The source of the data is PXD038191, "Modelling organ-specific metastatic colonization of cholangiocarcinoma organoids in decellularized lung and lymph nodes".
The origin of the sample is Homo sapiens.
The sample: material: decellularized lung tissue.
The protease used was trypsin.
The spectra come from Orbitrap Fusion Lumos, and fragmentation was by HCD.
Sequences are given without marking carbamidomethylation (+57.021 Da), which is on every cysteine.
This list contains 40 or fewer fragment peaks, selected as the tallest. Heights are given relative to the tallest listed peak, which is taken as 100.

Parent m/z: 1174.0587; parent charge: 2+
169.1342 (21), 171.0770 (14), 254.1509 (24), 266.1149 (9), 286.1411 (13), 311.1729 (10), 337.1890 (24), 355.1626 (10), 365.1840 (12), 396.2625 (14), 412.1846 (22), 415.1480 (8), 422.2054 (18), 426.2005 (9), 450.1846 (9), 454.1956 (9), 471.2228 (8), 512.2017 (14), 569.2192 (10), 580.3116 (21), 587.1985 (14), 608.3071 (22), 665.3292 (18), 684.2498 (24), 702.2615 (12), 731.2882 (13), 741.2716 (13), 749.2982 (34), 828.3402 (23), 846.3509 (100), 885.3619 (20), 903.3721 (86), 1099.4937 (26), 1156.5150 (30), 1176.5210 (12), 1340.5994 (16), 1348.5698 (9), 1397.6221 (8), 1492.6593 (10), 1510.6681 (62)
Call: DGLQGPVGLP(+15.99)GP(+15.99)AGPVGP(+15.99)P(+15.99)GEDGDK
Estimated probability: 0.40
Labelled peaks: int P(+15.99)G = 171.0770; int GPV = 254.1509; b3 = 286.1411; int GPVG = 311.1729; int P(+15.99)GP(+15.99)A = 355.1626; int P(+15.99)GP(+15.99)AG = 412.1846; int P(+15.99)GED = 415.1480; b5-NH3 = 454.1956; b5 = 471.2228; int P(+15.99)GEDGD = 587.1985; y8-H2O = 828.3402; y8 = 846.3509; y9-H2O = 885.3619; y9 = 903.3721; y11 = 1099.4937; y12 = 1156.5150; y14 = 1340.5994; y15 = 1397.6221; y16-H2O = 1492.6593; y16 = 1510.6681